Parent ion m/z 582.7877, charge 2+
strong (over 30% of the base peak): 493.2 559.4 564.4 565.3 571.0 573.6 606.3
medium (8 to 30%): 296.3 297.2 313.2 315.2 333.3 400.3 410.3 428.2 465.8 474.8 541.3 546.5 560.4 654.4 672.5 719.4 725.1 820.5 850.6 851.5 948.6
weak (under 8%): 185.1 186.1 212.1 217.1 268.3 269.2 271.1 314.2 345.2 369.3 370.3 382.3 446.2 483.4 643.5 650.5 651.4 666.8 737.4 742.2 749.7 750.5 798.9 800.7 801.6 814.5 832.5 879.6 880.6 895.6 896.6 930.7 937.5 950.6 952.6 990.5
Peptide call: SEQTLIC(cam)GTR
Confidence: 99%
Formula: C46H81N15O18S | Monoisotopic mass: 1163.5605 Da | Explained intensity: 56% | Cleavages seen: 7 of 9 | Order not shown by the fragments: S1-E2, G8-T9
Ions assigned:
mz,ion
333.3,y3
493.2,y4
606.3,y5
719.4,y6
820.5,y7
948.6,y8
474.8,y8(2+)
217.1,b2
345.2,b3
446.2,b4
559.4,b5
672.5,b6
832.5,b7
990.5,b9
315.2,y3-H2O
465.8,y8-H2O(2+)
428.2,b4-H2O
541.3,b5-H2O
654.4,b6-H2O
814.5,b7-H2O
573.6,prec-H2O(2+)
560.4,b5 iso1

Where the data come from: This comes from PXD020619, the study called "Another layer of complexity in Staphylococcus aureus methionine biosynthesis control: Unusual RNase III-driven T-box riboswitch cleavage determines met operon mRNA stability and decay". Taxonomy: Staphylococcus aureus subsp. aureus str. Newman. Experimental condition: strain: Newman; material: cells; medium: chemically defined medium without methionine; treatment: methionine addition after methionine deprivation; dose: 10 mM methionine. Cleaved with trypsin. The fragment scans are low resolution (about ±0.5 m/z).